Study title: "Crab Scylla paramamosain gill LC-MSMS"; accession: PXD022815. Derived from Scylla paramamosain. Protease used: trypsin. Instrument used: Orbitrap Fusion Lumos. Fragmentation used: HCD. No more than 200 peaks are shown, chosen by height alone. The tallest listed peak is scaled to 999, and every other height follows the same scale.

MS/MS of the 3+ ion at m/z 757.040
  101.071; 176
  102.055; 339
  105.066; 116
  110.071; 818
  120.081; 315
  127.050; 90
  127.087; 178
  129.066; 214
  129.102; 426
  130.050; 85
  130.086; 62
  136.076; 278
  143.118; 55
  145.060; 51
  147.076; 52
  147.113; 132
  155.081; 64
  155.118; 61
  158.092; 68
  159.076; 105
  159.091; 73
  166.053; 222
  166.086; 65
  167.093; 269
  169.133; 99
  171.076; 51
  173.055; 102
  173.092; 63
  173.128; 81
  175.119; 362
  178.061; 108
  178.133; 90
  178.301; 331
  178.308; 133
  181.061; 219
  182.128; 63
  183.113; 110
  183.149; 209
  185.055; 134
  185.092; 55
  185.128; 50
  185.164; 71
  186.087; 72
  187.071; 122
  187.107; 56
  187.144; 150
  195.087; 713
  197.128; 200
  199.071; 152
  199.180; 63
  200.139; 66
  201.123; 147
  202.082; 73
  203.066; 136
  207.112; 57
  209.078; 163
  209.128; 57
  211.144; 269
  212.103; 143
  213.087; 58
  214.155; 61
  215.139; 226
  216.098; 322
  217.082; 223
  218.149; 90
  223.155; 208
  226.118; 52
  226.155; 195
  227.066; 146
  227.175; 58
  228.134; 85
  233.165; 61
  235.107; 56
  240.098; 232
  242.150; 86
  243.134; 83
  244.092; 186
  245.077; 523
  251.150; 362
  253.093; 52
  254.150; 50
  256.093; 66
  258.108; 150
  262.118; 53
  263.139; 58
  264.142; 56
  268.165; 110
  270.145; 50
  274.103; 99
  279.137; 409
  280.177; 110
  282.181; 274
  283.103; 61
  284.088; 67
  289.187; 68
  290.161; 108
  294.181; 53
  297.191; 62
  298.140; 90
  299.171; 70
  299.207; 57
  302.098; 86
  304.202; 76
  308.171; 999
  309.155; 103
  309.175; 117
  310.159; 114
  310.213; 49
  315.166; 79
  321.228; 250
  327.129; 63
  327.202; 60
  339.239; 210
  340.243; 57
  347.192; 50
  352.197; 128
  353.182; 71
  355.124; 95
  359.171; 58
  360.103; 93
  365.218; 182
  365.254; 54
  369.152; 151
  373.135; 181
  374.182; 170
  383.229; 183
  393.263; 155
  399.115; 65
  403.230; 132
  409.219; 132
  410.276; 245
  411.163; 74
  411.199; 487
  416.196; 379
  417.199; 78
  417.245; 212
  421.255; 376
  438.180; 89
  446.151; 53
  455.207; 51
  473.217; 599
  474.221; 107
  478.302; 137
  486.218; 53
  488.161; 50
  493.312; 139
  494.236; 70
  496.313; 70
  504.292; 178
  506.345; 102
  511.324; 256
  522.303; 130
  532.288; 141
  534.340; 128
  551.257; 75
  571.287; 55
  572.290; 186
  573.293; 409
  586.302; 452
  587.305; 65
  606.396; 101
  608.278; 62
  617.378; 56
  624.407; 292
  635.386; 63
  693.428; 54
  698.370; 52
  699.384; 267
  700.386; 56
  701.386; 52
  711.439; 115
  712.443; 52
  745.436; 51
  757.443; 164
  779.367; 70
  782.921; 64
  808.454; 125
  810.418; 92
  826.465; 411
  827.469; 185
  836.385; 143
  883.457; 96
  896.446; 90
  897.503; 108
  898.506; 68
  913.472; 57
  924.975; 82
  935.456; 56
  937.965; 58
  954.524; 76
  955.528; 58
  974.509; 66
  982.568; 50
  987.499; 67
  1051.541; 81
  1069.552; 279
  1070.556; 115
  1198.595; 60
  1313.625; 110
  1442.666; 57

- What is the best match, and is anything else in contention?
  KPLATLSDAGDEDEQLLGHLM(+15.99)
Confidence in the match: 0.99

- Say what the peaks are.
  166.053: y1; 279.137: y2; 416.196: y3; 473.217: y4; 586.302: y5; 699.384: y6; 226.155: b2; 339.239: b3; 410.276: b4; 511.324: b5; 624.407: b6; 711.439: b7; 826.465: b8; 897.503: b9; 954.524: b10; 1069.552: b11; 1198.595: b12; 1313.625: b13; 1442.666: b14; 215.139: y2-CH4SO; 352.197: y3-CH4SO; 409.219: y4-CH4SO; 455.207: y4-H2O; 522.303: y5-CH4SO; 635.386: y6-CH4SO; 810.418: y7-NH3; 209.128: b2-NH3; 105.066: b2-NH3++; 321.228: b3-H2O; 197.128: b4-NH3++; 493.312: b5-H2O; 606.396: b6-H2O; 693.428: b7-H2O; 808.454: b8-H2O; 1051.541: b11-H2O; 244.092: DAG internal; 256.093: SDA-H2O internal; 274.103: SDA internal; 282.181: PLA internal; 284.088: GDE-H2O internal; 302.098: GDE internal; 308.171: LGH internal; 355.124: DEQ-H2O internal; 360.103: DED internal; 373.135: DEQ internal; 383.229: PLAT internal; 417.199: TLSD internal; 421.255: LLGH internal; 486.218: DEQL internal; 496.313: PLATL internal; 101.071: Q immonium; 102.055: E immonium; 110.071: H immonium; 309.175: LGH internal M+1; 340.243: b3 M+1; 474.221: y4 M+1; 587.305: y5 M+1; 700.386: y6 M+1; 701.386: y6 M+2; 712.443: b7 M+1; 827.469: b8 M+1; 898.506: b9 M+1; 955.528: b10 M+1; 1070.556: b11 M+1

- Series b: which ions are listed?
  b2, b3, b4, b5, b6, b7, b8, b9, b10, b11, b12, b13 and b14.

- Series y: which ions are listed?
  y1, y2, y3, y4, y5 and y6.